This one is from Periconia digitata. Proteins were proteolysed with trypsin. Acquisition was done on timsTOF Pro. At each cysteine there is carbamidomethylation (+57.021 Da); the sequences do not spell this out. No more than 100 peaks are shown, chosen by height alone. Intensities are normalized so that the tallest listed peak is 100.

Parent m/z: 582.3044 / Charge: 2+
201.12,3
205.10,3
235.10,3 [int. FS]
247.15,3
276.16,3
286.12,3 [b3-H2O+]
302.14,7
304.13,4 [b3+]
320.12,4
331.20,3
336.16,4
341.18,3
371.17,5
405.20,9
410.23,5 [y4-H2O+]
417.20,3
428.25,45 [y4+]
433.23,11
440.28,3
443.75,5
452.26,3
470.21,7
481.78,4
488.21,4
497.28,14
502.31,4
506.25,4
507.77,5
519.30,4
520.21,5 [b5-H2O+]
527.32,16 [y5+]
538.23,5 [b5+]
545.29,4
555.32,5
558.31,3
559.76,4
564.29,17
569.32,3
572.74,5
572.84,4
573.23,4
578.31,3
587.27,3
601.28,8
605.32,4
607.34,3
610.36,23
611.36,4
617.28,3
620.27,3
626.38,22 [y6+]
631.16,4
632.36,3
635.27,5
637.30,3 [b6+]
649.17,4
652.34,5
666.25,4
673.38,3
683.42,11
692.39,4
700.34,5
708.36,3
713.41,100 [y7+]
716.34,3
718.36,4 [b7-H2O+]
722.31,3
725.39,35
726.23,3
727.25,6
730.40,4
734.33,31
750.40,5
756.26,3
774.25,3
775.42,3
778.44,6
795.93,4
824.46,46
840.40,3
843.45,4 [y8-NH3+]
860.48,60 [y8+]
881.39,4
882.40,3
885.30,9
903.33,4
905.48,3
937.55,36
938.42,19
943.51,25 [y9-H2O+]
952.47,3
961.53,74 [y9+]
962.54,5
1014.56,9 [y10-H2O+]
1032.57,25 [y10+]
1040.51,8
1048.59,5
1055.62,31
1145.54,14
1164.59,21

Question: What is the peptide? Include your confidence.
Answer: MATFSVVPSPK
Assignment confidence: 99%
Not ruled out: none in contention

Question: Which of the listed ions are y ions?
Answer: y4, y5, y6, y7, y8, y9 and y10.